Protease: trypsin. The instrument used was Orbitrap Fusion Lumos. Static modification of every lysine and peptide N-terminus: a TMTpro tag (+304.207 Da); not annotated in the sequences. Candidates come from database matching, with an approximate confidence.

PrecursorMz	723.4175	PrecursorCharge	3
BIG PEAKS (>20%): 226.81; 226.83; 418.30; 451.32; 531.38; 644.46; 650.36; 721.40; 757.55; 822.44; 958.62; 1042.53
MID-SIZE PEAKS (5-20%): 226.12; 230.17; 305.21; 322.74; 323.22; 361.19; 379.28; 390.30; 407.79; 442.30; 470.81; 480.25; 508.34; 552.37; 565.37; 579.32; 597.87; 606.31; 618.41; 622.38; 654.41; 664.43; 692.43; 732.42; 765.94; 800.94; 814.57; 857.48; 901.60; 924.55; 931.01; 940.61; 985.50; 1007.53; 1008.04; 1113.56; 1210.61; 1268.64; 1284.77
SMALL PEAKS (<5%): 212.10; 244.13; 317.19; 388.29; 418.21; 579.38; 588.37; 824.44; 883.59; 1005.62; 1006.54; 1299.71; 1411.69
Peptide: LLILGSGPAGYTAAVYAAR
Chance of being right: 99%
PTMs: only the fixed ones
Chemical formula: C94[13C]7H163N23[15N]2O27
Calculated monoisotopic mass: 2167.2326 Da
Cleavages seen: 16 of 18
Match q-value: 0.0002
Order taken from the database: A17-R19
Assigned peaks: 644.46 -> b3; 531.38 -> b2; 1042.53 -> y10; 822.44 -> y8; 958.62 -> b7; 757.55 -> b4; 418.30 -> b1; 721.40 -> y7; 650.36 -> y6; 985.50 -> y9; 1210.61 -> y12; 814.57 -> b5; 226.12 -> internal-GPA; 480.25 -> y4; 1113.56 -> y11; 901.60 -> b6; 305.21 -> tag ion; 940.61 -> b7-H2O; 579.32 -> y5; 390.30 -> a1; 317.19 -> y3; 1411.69 -> y15; 883.59 -> b6-H2O; 244.13 -> internal-TAA